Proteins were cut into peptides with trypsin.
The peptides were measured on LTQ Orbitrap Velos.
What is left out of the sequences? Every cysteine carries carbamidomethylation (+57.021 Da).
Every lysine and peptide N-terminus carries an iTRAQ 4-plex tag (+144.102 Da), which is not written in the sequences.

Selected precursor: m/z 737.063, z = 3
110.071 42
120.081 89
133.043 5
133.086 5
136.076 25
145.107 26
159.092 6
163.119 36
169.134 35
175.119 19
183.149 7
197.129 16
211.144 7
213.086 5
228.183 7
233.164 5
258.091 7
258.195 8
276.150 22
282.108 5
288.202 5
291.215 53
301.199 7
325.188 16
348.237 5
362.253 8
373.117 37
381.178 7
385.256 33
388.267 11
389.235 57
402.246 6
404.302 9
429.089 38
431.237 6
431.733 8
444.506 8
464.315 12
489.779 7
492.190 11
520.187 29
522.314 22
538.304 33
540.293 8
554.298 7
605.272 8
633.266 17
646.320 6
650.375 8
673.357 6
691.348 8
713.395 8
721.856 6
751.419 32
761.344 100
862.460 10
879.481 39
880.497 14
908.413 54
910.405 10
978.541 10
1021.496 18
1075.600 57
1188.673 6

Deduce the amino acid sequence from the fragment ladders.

The 3+ precursor at m/z 737.063 corresponds to a neutral mass of 2208.167 Da.

The y series goes from the C-terminus, and its starting value is water plus a proton (19.018):
y1 175.119: +156.101 = R
y2 288.202: +113.083 = L/I
y3 385.256: +97.054 = P
y4 522.314: +137.058 = H
y5 650.375: +128.061 = Q
y6 751.419: +101.044 = T
y7 879.481: +128.062 = Q
y8 978.541: +99.060 = V
y9 1075.600: +97.059 = P
y10 1188.673: +113.073 = L/I
End of the y ladder to MH+: 1020.50 = an open gap

Series: b; read from: N-terminus; start: a proton (1.007):
b1 276.150: +275.143 = M with the terminal +144.10
b2 389.235: +113.085 = L/I
b4 646.320: +257.085 = tentatively C(+57.02) + P, or E + Q, order unknown
b5 761.344: +115.024 = D
b6 908.413: +147.069 = F
b7 1021.496: +113.083 = L/I

Result: ML[257.085]DFLLPVQTQHPLR, incomplete where a mass is shown. I and L are not distinguished.

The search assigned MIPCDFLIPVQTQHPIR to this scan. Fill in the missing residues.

257.085 Da is PC[+57.0215], whose residues add up to 257.083.
The whole peptide comes to 2208.167 Da, against 2208.167 measured.

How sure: 0.99
Fragment assignments:
- Imm-H, 110.071
- Imm-F, 120.081
- Imm-C(cam), 133.043
- internal PV-CO, 169.134
- y1, 175.119
- internal IP-CO, 183.149
- internal PV, 197.129
- internal IP, 211.144
- internal PC, 258.091
- b1, 276.150
- y2, 288.202
- internal PVQ, 325.188
- internal PCD, 373.117
- y3, 385.256
- b2, 389.235
- y7-H2O++, 431.237
- y7-NH3++, 431.733
- y8++, 489.779
- internal PCDF, 520.187
- y4, 522.314
- y9++, 538.304
- internal PVQTQ, 554.298
- internal PCDFL, 633.266
- b4, 646.320
- y5, 650.375
- internal PVQTQH, 691.348
- y6, 751.419
- b5, 761.344
- y14++, 862.460
- y7, 879.481
- b6, 908.413
- y8, 978.541
- b7, 1021.496
- y9, 1075.600
- y10, 1188.673